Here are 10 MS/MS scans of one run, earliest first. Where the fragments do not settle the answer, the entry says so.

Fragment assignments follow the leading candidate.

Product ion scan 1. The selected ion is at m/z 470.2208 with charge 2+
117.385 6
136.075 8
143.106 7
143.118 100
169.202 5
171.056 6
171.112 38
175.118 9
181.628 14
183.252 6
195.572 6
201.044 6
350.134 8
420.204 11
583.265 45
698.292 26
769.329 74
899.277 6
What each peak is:
136.075  immonium Y
143.118  a2
171.112  b2
175.118  y1
350.134  int ADY
420.204  y3
583.265  y4
698.292  y5
769.329  y6
Rank 1: AVADYMNR [secure, 99%]

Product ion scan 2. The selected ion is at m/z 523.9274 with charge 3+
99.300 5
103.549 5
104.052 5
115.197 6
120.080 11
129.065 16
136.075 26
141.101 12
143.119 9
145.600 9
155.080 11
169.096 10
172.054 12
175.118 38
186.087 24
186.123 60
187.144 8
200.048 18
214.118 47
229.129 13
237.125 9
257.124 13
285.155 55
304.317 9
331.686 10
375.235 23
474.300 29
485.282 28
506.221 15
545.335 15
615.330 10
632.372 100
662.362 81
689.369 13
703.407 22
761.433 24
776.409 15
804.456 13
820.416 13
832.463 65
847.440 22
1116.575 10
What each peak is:
104.052  immonium M
129.065  b2
136.075  immonium Y
175.118  y1
186.087  b3
229.129  a4
257.124  b4
375.235  y3
474.300  y4
545.335  y5
632.372  y6
703.407  y7
804.456  y8
Rank 1: AGGAYTMNTASAVTVR [secure, 99%]

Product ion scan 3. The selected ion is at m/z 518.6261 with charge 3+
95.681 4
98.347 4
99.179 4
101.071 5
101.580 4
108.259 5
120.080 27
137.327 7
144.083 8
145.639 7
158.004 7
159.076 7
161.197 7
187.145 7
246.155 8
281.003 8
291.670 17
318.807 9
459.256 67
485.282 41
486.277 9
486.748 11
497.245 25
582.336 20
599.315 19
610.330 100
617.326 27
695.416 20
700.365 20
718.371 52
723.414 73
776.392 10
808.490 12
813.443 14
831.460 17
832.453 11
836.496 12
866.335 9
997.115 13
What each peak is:
159.076  int TG
459.256  y5
497.245  b4
582.336  a5
599.315  y7-H2O
610.330  b5
617.326  y7
695.416  a6
700.365  y8-H2O
718.371  y8
723.414  b6
813.443  y9-H2O
831.460  y9
836.496  b7
Rank 1: ERPNLLITGTPGTGK [probable, 90%]

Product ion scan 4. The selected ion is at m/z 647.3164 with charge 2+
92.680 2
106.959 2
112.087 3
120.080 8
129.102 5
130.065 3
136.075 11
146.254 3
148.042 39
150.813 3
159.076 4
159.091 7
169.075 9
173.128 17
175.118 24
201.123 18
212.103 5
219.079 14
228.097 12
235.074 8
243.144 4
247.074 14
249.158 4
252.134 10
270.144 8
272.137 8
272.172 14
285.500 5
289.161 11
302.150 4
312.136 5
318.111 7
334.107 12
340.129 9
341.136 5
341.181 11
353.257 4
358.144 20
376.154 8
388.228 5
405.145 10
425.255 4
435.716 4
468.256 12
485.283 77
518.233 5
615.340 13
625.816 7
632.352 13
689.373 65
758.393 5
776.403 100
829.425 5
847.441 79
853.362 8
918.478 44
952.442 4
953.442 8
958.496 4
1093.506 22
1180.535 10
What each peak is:
112.087  immonium R-NH3
159.091  immonium W
175.118  y1
219.079  a2
247.074  b2
334.107  b3
758.393  y6-H2O
776.403  y6
829.425  y7-H2O
847.441  y7
Rank 1: [+42.0106]-M[+15.9949]GSIALQSWSR [probable, 95%]

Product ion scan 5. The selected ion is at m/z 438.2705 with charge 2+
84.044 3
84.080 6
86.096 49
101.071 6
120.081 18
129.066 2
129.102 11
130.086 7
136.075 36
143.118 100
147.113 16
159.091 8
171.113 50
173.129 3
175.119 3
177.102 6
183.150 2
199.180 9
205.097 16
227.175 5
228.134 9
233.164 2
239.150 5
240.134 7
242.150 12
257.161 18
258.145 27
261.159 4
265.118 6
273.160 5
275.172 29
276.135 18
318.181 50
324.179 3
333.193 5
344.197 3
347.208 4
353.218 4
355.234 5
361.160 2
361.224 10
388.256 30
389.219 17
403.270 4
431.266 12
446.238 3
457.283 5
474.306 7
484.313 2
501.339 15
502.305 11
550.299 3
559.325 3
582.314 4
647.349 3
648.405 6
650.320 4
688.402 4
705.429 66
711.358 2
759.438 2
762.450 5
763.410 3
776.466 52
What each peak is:
84.080  immonium K-NH3
86.096  immonium L/I
120.081  immonium F
129.102  y1-H2O
130.086  y1-NH3
143.118  a2
147.113  y1
171.113  b2
228.134  b3
233.164  int LF-CO
242.150  int VAA
261.159  int LF
318.181  int GLF
353.218  y7^2
388.256  y4
389.219  int FVAA
431.266  int LFVA
648.405  y6
688.402  y7-NH3
705.429  y7
762.450  y8
Rank 1: IGGLFVAAK [favoured, 80%] or IGGFLVAAK [outside chance, 10%]
These differ by one swap of neighbours.

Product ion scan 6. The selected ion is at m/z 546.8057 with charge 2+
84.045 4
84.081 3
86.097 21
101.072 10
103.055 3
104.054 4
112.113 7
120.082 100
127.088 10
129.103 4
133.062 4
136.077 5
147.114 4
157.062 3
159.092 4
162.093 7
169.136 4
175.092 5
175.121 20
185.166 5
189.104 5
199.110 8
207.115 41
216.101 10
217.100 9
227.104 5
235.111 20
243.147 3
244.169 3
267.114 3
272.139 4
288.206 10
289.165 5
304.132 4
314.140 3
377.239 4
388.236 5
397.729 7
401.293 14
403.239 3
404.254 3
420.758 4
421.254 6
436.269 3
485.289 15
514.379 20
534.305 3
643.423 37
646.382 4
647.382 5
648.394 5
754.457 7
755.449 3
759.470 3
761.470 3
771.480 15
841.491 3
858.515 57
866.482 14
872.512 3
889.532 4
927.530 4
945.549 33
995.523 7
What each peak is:
86.097  immonium L/I
120.082  immonium F
175.121  y1
207.115  a2
217.100  b2-H2O
235.111  b2
288.206  y2
304.132  b3-H2O
377.239  y7-H2O^2
420.758  y8-H2O^2
754.457  y7-NH3
771.480  y7
841.491  y8-NH3
858.515  y8
927.530  y9-H2O
945.549  y9
Rank 1: FSSSSLVPIR [secure, 98%]

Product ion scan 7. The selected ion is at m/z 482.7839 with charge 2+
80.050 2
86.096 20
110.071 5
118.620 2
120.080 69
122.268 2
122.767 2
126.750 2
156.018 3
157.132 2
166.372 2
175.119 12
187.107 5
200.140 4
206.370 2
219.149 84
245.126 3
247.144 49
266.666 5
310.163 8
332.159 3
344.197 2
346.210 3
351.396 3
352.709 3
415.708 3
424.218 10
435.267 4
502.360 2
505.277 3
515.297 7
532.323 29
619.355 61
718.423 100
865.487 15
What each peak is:
86.096  immonium L/I
120.080  immonium F
175.119  y1
187.107  int VS
219.149  a2
245.126  int PF
247.144  b2
266.666  y4^2
332.159  int SPF
346.210  b3
435.267  y3
515.297  y4-NH3
532.323  y4
619.355  y5
718.423  y6
865.487  y7
Rank 1: VFVSPFIR [probable, 90%] or VFVSPFLR [outside chance, 5%]
These differ only by I and L, which have the same mass.

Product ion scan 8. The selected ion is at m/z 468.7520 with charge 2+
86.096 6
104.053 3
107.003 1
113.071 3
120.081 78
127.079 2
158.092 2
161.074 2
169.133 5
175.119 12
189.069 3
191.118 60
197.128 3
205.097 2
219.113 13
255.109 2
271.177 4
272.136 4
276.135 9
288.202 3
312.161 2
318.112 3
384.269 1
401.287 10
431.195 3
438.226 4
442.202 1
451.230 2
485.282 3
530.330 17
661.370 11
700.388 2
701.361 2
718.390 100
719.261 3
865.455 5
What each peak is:
86.096  immonium L/I
104.053  immonium M
120.081  immonium F
158.092  y1-NH3
161.074  int GM-CO
175.119  y1
189.069  int GM
191.118  a2
205.097  int FG
219.113  b2
271.177  y2-NH3
276.135  b3
288.202  y2
318.112  int GME
401.287  y3
431.195  int GMEL
530.330  y4
661.370  y5
700.388  y6-H2O
701.361  y6-NH3
718.390  y6
865.455  y7
Rank 1: AFGMELLR [secure, 99%]

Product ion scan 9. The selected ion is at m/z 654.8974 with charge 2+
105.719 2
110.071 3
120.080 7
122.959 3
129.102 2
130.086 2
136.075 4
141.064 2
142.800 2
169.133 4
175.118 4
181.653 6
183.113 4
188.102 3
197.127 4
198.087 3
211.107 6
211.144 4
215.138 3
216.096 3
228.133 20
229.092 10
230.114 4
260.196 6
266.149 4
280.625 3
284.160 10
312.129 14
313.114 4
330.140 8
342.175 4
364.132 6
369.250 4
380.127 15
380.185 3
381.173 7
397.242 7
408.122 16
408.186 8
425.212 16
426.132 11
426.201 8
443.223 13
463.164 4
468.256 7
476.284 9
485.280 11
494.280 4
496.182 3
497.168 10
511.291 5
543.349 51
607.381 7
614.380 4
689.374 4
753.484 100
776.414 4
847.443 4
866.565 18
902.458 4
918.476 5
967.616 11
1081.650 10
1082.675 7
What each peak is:
129.102  y1-H2O
130.086  y1-NH3
188.102  int NT-CO
197.127  int TL-H2O
198.087  int NT-H2O
211.107  b2-NH3
211.144  int LP
215.138  int TL
216.096  int NT
228.133  b2
229.092  int NN
260.196  y2
266.149  int PSV-H2O
284.160  int PSV
312.129  int NNT-H2O
330.140  int NNT
342.175  b3
397.242  int LPSV
425.212  b4-H2O
426.201  b4-NH3
443.223  b4
543.349  y5
607.381  int PLPSVL
753.484  y7
866.565  y8
967.616  y9
1081.650  y10
Rank 1: INNTLPLPSVLK [secure, 99%]

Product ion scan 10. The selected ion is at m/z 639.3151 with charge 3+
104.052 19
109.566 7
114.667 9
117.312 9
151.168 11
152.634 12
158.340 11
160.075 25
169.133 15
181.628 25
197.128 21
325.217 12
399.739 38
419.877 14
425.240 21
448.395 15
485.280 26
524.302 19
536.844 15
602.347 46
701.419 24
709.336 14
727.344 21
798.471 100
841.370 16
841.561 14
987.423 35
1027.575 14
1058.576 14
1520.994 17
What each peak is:
104.052  immonium M
169.133  int PV-CO
197.128  int PV
399.739  y7^2
425.240  int PVVE
602.347  y5
701.419  y6
709.336  b7-H2O
727.344  b7
798.471  y7
987.423  b9
Rank 1: WPTAPSSMEMPVVEVQK [probable, 90%]

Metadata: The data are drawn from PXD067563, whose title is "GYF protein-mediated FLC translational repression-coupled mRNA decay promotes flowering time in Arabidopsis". The specimen is from Arabidopsis thaliana. Sample conditions: material: seedlings; time: 1 week old; genotype: wild type; treatment: GFP-Trap pull-down; extract: GFP-Trap immunoprecipitate, on-bead digest. Protease for the digest: trypsin. Spectra were recorded on Orbitrap Eclipse using HCD fragmentation.